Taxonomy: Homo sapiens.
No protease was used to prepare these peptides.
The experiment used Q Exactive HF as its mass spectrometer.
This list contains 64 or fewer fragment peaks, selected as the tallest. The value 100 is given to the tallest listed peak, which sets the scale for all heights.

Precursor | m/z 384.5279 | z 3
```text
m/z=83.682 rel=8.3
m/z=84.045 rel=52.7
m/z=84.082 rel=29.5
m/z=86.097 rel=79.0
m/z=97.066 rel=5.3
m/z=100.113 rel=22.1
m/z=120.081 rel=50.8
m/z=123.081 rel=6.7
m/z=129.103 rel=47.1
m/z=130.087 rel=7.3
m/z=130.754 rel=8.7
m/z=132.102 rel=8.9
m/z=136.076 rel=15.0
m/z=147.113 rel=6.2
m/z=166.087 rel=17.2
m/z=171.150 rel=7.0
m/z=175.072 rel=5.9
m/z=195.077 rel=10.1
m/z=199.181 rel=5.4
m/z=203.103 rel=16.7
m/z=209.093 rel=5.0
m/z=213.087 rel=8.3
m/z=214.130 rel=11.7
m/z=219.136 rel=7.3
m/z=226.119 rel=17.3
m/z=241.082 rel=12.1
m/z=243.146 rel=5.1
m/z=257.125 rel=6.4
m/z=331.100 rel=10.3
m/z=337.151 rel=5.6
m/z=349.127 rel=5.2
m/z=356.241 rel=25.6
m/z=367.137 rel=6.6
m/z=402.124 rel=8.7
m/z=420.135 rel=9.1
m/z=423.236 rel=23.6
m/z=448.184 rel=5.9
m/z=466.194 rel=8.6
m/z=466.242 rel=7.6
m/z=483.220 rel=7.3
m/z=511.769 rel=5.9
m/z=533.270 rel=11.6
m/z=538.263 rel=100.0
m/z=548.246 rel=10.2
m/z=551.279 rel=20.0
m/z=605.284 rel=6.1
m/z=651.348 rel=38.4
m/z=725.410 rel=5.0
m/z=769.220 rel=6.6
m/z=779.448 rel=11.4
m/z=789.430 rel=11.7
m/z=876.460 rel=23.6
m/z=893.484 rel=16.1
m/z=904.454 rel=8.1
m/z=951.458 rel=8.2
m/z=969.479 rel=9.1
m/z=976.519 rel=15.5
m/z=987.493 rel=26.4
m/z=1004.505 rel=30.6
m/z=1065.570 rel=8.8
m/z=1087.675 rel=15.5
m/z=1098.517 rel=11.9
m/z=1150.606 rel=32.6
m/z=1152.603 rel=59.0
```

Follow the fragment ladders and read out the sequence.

A neutral mass of 1150.562 Da follows from the precursor at m/z 384.5279 with charge 3+.

Start at 19.018 (water plus a proton) and follow the y series from the C-terminus:
y1 166.087: +147.069 = F
y3 423.236: +257.149 = a gap consistent with E + K, or R + T
y4 538.263: +115.027 = D
y5 651.348: +113.085 = L/I
y6 779.448: +128.100 = K
y7 893.484: +114.036 = N
Delta (MH+ - last y): 258.09 = maybe E + E

The steps fix {258.09}NKLD{257.149}F, where a mass stands for residues that they leave open. Any L could be I.

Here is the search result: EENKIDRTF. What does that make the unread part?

258.09 = EE (calculated 258.085)
257.149 = RT (calculated 257.149)
The peptide's calculated mass is 1150.562 Da.

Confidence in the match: confident, 99%
Ion assignments:
538.263,y4
86.097,L/I immonium
84.045,E-H2O immonium
120.081,F immonium
651.348,y5
84.082,K-NH3 immonium
876.460,y7-NH3
423.236,y3
166.087,y1
893.484,y7
241.082,b2-H2O
779.448,y6
483.220,b4-H2O
511.769,y8 2+